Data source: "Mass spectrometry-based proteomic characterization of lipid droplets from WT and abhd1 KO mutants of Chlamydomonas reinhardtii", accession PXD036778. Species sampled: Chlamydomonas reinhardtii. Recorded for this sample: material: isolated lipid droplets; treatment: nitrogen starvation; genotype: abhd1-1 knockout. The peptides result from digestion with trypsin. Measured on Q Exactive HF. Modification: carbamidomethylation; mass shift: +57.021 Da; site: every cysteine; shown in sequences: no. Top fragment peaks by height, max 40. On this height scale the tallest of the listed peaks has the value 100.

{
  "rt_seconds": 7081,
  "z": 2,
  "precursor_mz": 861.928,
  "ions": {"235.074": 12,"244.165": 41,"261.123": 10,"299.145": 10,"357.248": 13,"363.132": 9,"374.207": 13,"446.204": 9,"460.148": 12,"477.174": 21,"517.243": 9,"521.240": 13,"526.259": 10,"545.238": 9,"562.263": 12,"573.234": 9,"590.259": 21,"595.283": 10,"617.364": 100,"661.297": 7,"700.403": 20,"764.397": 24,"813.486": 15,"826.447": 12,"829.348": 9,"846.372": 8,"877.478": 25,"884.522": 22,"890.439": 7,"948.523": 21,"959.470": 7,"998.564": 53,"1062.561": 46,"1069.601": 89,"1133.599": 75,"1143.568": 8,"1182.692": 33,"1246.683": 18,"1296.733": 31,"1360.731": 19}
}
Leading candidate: SM[Oxidation]QNLANALM[Oxidation]PYLPK (0.99)
Intensity explained: 92% | Backbone bonds with an ion: 11 of 14 | Species: Chlamydomonas reinhardtii | Neutral mass: 1721.841 Da
Matched peaks:
244.165,y2
357.248,y3
617.364,y5
764.397,y6
877.478,y7
948.523,y8
1062.561,y9
1133.599,y10
1246.683,y11
1360.731,y12
235.074,b2
363.132,b3
477.174,b4
590.259,b5
661.297,b6
846.372,b8
700.403,y6-CH4SO
813.486,y7-CH4SO
884.522,y8-CH4SO
998.564,y9-CH4SO
1069.601,y10-CH4SO
1182.692,y11-CH4SO
1296.733,y12-CH4SO
460.148,b4-NH3
526.259,b5-CH4SO
573.234,b5-NH3
829.348,b8-NH3
562.263,a5
261.123,int PY
374.207,int PYL
446.204,int NALM[Oxidation]
521.240,int LM[Oxidation]PY